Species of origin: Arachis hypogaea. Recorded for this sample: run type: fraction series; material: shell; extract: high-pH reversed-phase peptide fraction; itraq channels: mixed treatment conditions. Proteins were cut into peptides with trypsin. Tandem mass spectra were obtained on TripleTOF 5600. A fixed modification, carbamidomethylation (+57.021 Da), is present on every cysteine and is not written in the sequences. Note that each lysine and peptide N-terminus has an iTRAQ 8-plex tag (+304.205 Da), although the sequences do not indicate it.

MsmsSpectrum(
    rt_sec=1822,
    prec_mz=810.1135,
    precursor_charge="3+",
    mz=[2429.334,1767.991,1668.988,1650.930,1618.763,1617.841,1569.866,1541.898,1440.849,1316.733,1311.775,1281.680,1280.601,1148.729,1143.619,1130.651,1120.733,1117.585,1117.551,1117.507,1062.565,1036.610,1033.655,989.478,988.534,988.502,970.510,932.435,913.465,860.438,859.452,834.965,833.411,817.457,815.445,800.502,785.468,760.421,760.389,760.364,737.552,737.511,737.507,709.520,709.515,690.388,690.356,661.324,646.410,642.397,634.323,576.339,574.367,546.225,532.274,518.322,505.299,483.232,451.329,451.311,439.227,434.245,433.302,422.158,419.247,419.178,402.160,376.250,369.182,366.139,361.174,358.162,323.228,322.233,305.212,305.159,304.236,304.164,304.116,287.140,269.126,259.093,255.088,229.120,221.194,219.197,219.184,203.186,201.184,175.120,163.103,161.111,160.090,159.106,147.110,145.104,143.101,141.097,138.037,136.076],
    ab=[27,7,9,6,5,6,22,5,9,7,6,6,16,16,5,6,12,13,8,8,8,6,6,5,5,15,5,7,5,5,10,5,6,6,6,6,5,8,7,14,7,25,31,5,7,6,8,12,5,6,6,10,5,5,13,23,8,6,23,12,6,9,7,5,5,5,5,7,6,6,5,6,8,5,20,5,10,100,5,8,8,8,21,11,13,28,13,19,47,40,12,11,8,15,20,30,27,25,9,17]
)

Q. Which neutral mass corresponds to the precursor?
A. First m/z − 1.00728, then × 3: 2427.319 Da.

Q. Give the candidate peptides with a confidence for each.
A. KPSNLYEEVVEIDER [99%]

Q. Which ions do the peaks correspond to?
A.
ion	m/z
imm Y	136.076
y1	175.120
y2-NH3	287.140
y2	304.164
cleaved tag	305.212
internal-EEV	358.162
y3-NH3	402.160
internal-YEE	422.158
b4++	518.322
y4	532.274
y5	661.324
a1	709.520
b1	737.511
y6	760.389
b9++	834.965
y7	859.452
y8	988.502
y9	1117.551
a5	1120.733
b5	1148.729
y10	1280.601
b6	1311.775
b7	1440.849
b8	1569.866
b9-H2O	1650.930
b10	1767.991

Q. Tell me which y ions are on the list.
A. y1, y2, y4, y5, y6, y7, y8, y9 and y10.

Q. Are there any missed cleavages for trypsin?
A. No missed cleavages.

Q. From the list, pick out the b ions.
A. b1, b4, b5, b6, b7, b8, b9 and b10.